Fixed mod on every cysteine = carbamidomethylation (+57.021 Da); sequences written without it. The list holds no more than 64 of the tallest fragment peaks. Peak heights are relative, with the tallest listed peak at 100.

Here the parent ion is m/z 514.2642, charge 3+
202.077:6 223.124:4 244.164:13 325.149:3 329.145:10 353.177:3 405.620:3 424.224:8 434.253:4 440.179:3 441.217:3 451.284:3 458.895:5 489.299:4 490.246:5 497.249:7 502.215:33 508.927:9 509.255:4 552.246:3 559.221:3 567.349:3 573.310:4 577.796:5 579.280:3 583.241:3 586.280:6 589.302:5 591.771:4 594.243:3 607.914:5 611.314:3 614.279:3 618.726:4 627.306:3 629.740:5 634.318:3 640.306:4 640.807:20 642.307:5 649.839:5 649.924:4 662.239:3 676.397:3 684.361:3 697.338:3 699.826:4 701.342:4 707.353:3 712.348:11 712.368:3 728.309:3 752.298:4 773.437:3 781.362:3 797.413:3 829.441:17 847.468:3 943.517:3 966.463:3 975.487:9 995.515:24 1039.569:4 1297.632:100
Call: KEEDPLKEVNDPK [probable]
Modified residues: none; Monoisotopic mass: 1539.7781 Da; Error: -4.7 ppm; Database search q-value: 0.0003; Neutral mass: 1539.771 Da
Ions assigned: 244.164: y2 | 329.145: int. VND | 502.215: b4 | 567.349: int. PLKEV | 577.796: y10^2 | 640.306: b11-H2O^2 | 640.807: b11-NH3^2 | 701.342: y6 | 712.348: b6 | 829.441: y7 | 1039.569: y9 | 1297.632: b11

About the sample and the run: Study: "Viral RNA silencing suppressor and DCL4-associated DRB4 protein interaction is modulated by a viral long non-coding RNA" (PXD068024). Species sampled: Nicotiana benthamiana. The sample: material: leaf; treatment: TurboID-EYFP-p14 (bait); extract: streptavidin enrichment of biotinylated proteins; dose: 200 µM biotin; time: 40 h post-infiltration plus 6 h biotin; method: timsTOF Pro 2, DDA. Enzyme: trypsin.